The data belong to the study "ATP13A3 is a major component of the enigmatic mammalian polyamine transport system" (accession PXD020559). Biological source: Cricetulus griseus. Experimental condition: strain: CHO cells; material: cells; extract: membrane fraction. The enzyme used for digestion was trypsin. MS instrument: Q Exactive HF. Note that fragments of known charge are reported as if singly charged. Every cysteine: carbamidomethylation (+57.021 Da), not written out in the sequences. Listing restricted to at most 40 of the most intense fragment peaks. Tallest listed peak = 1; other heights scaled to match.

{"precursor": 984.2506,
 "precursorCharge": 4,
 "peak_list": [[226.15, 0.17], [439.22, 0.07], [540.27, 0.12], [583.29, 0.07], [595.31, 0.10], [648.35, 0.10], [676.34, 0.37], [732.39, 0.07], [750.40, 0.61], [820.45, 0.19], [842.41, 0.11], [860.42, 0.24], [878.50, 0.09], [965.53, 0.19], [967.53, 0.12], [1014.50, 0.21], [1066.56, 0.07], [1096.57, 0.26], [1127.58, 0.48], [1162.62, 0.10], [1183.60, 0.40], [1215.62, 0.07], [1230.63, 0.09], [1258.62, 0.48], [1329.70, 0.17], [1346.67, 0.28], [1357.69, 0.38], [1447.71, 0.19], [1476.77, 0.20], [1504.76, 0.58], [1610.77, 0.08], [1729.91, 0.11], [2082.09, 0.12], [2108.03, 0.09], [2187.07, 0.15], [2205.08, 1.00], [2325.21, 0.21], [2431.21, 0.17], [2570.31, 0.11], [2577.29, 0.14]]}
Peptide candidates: {"YRDQIPSPGLMVFPKPPSALEYTYSMSKPLTYEK": 0.99}
Modifications: none | Elemental formula: C182H277N41O52S2 | Theoretical neutral mass: 3932.9733 Da | Intensity explained: 91% | Cleavages seen: 21 of 33 | Measured neutral mass: 3932.973 Da | Order taken from the database: Y1-I5, P6-S7, P8-G9, P14-K15, P17-A19, P29-L30, Y32-K34
Peaks accounted for:
226.15,int PK
439.22,y3
540.27,y4
583.29,int PSPGLM
595.31,int PPSALE
648.35,a5
676.34,b5
732.39,b20+++
750.40,y6
842.41,b7-H2O
860.42,b7
878.50,y7
965.53,y8
1014.50,b9
1096.57,y9
1127.58,b10
1162.62,b21++
1183.60,y10
1215.62,y21++
1230.63,a11
1258.62,b11
1329.70,a12
1346.67,y11
1357.69,b12
1447.71,y12
1476.77,a13
1504.76,b13
1610.77,y13
1729.91,b15
2082.09,b19
2108.03,y18
2187.07,y19-H2O
2205.08,y19
2570.31,b23-H2O
2577.29,y22